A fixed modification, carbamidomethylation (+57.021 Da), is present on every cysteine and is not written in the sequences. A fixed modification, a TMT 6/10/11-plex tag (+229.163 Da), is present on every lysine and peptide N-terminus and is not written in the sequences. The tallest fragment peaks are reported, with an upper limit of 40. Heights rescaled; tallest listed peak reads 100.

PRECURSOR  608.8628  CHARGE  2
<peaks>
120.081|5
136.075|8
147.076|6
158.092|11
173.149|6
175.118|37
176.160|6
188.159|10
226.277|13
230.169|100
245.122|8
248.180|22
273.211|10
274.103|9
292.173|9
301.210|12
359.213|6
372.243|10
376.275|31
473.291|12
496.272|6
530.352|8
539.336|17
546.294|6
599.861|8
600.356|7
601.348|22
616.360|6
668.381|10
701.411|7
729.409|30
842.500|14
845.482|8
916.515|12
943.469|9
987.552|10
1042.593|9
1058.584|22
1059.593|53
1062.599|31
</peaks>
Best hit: AATQQLLSR (confident)
Modifications: only the fixed ones
Formula: C49[13C]4H94N15[15N]O16
Precursor mass error: -2.3 ppm
Cleavages seen: 7 of 8
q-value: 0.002
Protein match: ATP synthase F(1) complex subunit alpha, mitochondrial (ATP5F1A, P25705)
Organism: Homo sapiens
Precursor neutral mass: 1215.711 Da
Residues the ladder does not order: L7-S8
Assignments:
<peaks>
120.081|5 = unassigned
136.075|8 = unassigned
147.076|6 = unassigned
158.092|11 = y1-NH3
173.149|6 = unassigned
175.118|37 = y1
176.160|6 = unassigned
188.159|10 = unassigned
226.277|13 = unassigned
230.169|100 = cleaved tag
245.122|8 = y2-NH3
248.180|22 = unassigned
273.211|10 = a1
274.103|9 = unassigned
292.173|9 = unassigned
301.210|12 = b1
359.213|6 = unassigned
372.243|10 = b2
376.275|31 = unassigned
473.291|12 = b3
496.272|6 = unassigned
530.352|8 = unassigned
539.336|17 = unassigned
546.294|6 = unassigned
599.861|8 = precursor-H2O^2
600.356|7 = precursor-NH3^2
601.348|22 = b4
616.360|6 = unassigned
668.381|10 = unassigned
701.411|7 = a5
729.409|30 = b5
842.500|14 = b6
845.482|8 = y7
916.515|12 = y8
943.469|9 = unassigned
987.552|10 = unassigned
1042.593|9 = unassigned
1058.584|22 = unassigned
1059.593|53 = unassigned
1062.599|31 = unassigned
</peaks>

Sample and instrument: This one is from Homo sapiens. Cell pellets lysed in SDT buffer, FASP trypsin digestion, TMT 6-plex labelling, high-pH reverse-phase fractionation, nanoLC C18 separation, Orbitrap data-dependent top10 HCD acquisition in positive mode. The proteins had been digested by trypsin. Run on Orbitrap Fusion, fragmented with HCD.